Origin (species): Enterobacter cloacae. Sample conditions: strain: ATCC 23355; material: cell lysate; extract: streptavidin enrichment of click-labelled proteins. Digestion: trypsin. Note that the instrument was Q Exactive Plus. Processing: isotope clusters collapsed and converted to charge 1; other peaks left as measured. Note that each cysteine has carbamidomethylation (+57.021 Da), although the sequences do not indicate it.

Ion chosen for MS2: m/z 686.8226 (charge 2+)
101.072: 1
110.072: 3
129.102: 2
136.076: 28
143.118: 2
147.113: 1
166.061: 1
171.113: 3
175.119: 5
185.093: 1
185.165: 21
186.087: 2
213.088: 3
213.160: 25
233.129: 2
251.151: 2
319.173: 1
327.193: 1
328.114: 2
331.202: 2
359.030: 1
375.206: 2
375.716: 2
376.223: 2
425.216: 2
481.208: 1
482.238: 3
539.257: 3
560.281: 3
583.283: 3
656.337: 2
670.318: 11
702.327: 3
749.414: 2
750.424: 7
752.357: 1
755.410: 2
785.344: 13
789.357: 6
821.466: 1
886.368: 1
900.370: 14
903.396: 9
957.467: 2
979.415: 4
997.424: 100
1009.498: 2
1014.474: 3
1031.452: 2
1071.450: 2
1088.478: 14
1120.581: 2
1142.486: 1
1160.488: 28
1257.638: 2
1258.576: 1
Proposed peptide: VLYPDDSTYSGR
Conf.: confident
Competing matches: nothing close
Calculated mass: 1371.6307 Da | Backbone bonds with an ion: 9 of 11 | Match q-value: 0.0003 | Order taken from the database: V1-L2, S10-G11
Fragment assignments:
101.072: 1 <none>
110.072: 3 <none>
129.102: 2 <none>
136.076: 28 <imm. Y>
143.118: 2 <none>
147.113: 1 <none>
166.061: 1 <none>
171.113: 3 <none>
175.119: 5 <y1>
185.093: 1 <internal PD-CO>
185.165: 21 <a2>
186.087: 2 <none>
213.088: 3 <internal PD>
213.160: 25 <b2>
233.129: 2 <none>
251.151: 2 <none>
319.173: 1 <y3>
327.193: 1 <none>
328.114: 2 <internal PDD>
331.202: 2 <none>
359.030: 1 <none>
375.206: 2 <none>
375.716: 2 <none>
376.223: 2 <b3>
425.216: 2 <none>
481.208: 1 <none>
482.238: 3 <y4>
539.257: 3 <none>
560.281: 3 <none>
583.283: 3 <y5>
656.337: 2 <none>
670.318: 11 <y6>
702.327: 3 <none>
749.414: 2 <none>
750.424: 7 <none>
752.357: 1 <none>
755.410: 2 <none>
785.344: 13 <y7>
789.357: 6 <none>
821.466: 1 <none>
886.368: 1 <none>
900.370: 14 <y8>
903.396: 9 <none>
957.467: 2 <none>
979.415: 4 <y9-H2O>
997.424: 100 <y9>
1009.498: 2 <none>
1014.474: 3 <none>
1031.452: 2 <none>
1071.450: 2 <none>
1088.478: 14 <none>
1120.581: 2 <none>
1142.486: 1 <y10-H2O>
1160.488: 28 <y10>
1257.638: 2 <none>
1258.576: 1 <none>